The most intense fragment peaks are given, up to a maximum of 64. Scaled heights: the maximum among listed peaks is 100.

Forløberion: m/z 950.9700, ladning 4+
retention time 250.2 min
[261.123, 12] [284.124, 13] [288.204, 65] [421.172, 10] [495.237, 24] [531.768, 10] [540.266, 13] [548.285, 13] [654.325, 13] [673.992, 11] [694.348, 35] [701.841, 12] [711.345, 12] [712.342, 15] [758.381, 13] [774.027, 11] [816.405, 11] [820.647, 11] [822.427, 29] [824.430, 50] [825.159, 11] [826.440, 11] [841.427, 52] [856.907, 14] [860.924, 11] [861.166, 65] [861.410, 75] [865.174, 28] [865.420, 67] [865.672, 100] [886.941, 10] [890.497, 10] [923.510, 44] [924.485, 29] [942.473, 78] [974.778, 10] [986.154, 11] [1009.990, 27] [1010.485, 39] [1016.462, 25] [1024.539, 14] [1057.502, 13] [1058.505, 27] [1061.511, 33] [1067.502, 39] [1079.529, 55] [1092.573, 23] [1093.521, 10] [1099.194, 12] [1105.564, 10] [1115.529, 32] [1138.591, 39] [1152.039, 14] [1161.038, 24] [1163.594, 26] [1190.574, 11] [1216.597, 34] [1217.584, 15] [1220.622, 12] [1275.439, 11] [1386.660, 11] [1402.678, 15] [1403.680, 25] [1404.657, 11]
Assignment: TLKYPIEHGIITN[+0.9840]WDDMEKIWHHTFYNELR - 0.70 or TLKYPIEHGIITNWDDMEKIWHHTFYNELR as its M+1 isotope - 0.20
Annotation, taking the likeliest candidate: 288.204 (y2), 694.348 (y5), 841.427 (y6), 942.473 (y7), 1079.529 (y8), 540.266 (y8^2), 1216.597 (y9), 1402.678 (y10), 701.841 (y10^2), 758.381 (y11^2), 822.427 (y12^2), 886.941 (y13^2), 1009.990 (y15^2), 1067.502 (y16^2), 774.027 (y17^3), 1099.194 (y26^3), 865.420 (y27^4), 1061.511 (y8-H2O), 1058.505 (y16-H2O^2), 1152.039 (y17-NH3^2), 865.672 (y27^4+i), 1010.485 (y15^2+i), 1403.680 (y10+i)

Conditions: The specimen is from Homo sapiens. Sample conditions: material: colon mucosa biopsy (sigmoid); clinical group: ulcerative colitis (non-inflamed tissue); method: nanoLC C18, Q Exactive Plus, positive DDA, label-free. Method used for fragmentation: HCD.